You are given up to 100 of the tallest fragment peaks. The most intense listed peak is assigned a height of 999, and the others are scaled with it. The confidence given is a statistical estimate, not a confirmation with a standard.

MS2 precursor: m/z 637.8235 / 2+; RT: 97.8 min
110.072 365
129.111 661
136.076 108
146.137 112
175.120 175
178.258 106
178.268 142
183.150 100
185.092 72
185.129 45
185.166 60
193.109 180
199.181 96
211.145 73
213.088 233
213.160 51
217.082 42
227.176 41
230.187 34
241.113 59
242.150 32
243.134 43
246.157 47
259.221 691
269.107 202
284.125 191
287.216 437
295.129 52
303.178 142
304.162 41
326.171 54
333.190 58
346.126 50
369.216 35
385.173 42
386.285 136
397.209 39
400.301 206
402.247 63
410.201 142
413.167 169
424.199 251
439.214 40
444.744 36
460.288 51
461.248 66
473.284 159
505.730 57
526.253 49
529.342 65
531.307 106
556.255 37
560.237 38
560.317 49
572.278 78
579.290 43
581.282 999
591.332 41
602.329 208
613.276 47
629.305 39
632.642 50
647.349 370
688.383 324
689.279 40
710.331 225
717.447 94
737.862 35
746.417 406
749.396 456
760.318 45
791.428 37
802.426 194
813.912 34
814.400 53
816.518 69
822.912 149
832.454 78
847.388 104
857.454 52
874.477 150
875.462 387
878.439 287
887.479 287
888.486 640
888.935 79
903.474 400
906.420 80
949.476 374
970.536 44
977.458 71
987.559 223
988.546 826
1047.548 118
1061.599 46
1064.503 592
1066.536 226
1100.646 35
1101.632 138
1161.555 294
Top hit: IPDAEFEAVGAR
ID confidence: 99%
Alternative assignments: nothing close
Mods: none
Monoisotopic mass: 1273.6303 Da
Share of listed intensity explained: 29%
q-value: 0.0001
From protein: proton-translocating NAD(P)(+) transhydrogenase (pntA2, Q2K468)
Protein positions: 86-97
Protein's organism: Rhizobium etli
Observed mass: 1273.632 Da
Order not fixed by the main ion series: none
What each peak is:
y1	175.120
y2	246.157
y3	303.178
y4	402.247
y5	473.284
y6	602.329
y7	749.396
y8	878.439
y9	949.476
y10	1064.503
y11	1161.555
y11 2+	581.282
b2	211.145
b3	326.171
b4	397.209
b5	526.253
y11-H2O 2+	572.278
a2	183.150
a4	369.216
p-NH3 2+	629.305
int PDA	284.125
int PDAE	413.167
int PDAEF	560.237
int PDAEFE	689.279

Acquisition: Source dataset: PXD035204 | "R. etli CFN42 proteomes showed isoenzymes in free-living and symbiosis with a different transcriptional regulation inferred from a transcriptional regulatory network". The material is from Rhizobium etli CFN 42. Comparative proteomics of Rhizobium etli CFN42 grown free-living for 6 h in ammonium-succinate minimal medium versus bacteroids isolated from Phaseolus vulgaris nodules at 18 days post-inoculation. Protein profiles were used to identify condition-specific isoenzymes and to infer transcriptional regulatory networks for each state. Proteins were proteolysed with trypsin. Peptides were fragmented with HCD and the spectra were recorded on LTQ.